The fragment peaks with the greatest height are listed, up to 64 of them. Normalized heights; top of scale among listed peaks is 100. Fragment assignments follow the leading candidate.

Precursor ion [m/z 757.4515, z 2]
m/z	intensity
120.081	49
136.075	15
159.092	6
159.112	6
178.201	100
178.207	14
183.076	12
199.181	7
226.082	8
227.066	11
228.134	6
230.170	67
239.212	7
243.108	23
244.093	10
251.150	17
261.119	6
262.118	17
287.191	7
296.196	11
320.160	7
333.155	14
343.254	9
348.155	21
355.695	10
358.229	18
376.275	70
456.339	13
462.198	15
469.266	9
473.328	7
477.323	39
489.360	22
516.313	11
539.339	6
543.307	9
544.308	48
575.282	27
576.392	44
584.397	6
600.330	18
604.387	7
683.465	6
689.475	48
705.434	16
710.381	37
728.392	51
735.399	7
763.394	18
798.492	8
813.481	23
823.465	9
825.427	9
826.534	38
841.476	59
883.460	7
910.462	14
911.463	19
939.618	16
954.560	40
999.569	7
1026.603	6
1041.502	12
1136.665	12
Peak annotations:
y1 376.275
intact tag 230.170
immonium F 120.081
y4 689.475
y3 576.392
y2 477.323
y5 826.534
b5 575.282
b3 348.155
y6 939.618
b4 462.198
internal AFN 333.155
b2-H2O 183.076
b7 825.427
a3 320.160
Likeliest peptide: [Acetyl]-SAFNLLHLVTK[TMT6plex] (99%)
Modified residues: acetylation on the N-terminus and a TMT 6/10/11-plex tag on K11
Monoisotopic mass: 1512.8867 Da
Intensity explained: 37%
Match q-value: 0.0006
Source protein: Methionine-R-sulfoxide reductase B3, mitochondrial (Msrb3, Q8BU85)
Residues: 69-79
Observed mass: 1512.888 Da
Residues whose order the peaks leave open: S1-F3

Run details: Sample source (organism): Mus musculus. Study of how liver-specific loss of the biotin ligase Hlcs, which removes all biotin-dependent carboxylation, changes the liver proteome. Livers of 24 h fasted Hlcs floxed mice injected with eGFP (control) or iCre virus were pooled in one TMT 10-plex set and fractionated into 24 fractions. Recorded for this sample: run type: fraction series; material: liver; genotype: Hlcs floxed; time: 24 h fasted; tmt mix: eGFP-injected control and iCre-injected Hlcs liver knockout; fraction: 12. Cleaved with trypsin. Instrument = Orbitrap Fusion Lumos; fragmentation = HCD.